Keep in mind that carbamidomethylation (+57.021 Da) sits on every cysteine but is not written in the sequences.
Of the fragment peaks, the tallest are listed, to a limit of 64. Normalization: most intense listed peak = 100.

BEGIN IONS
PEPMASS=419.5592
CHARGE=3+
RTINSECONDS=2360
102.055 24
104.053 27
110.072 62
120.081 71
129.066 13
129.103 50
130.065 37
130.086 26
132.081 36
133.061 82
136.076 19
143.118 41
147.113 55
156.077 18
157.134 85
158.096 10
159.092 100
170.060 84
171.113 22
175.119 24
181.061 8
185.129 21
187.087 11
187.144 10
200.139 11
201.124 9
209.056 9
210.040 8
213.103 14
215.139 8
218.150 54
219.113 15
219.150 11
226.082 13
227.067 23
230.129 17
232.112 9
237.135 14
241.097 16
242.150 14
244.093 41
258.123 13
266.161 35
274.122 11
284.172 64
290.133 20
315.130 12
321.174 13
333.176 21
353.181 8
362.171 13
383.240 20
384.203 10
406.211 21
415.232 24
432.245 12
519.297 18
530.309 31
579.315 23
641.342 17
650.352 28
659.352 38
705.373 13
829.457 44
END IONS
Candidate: DQALGLEFVHK, probability 99%
PTMs: none; Elemental formula: C57H89N15O17; Explained intensity: 40%; Cleavages seen: 8 of 10; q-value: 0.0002; Order not fixed by the main ion series: D1-Q2, G5-L6
Matched peaks: 147.113 (y1) | 284.172 (y2) | 383.240 (y3) | 530.309 (y4) | 659.352 (y5) | 829.457 (y7) | 415.232 (y7(2+)) | 244.093 (b2) | 315.130 (b3) | 129.103 (y1-18) | 130.086 (y1-17) | 266.161 (y2-18) | 641.342 (y5-18) | 321.174 (y5-18(2+)) | 226.082 (b2-18) | 227.067 (b2-17) | 242.150 (int(ALG)) | 384.203 (int(FVH)) | 102.055 (E immonium) | 110.072 (H immonium) | 120.081 (F immonium)

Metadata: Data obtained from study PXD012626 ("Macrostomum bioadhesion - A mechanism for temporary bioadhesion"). This sample is of Macrostomum lignano origin. Sample conditions: strain: DV1; material: tail tissue; extract: deglycosylated. The enzyme used for digestion was trypsin. Recorded with HCD fragmentation (instrument: Q Exactive).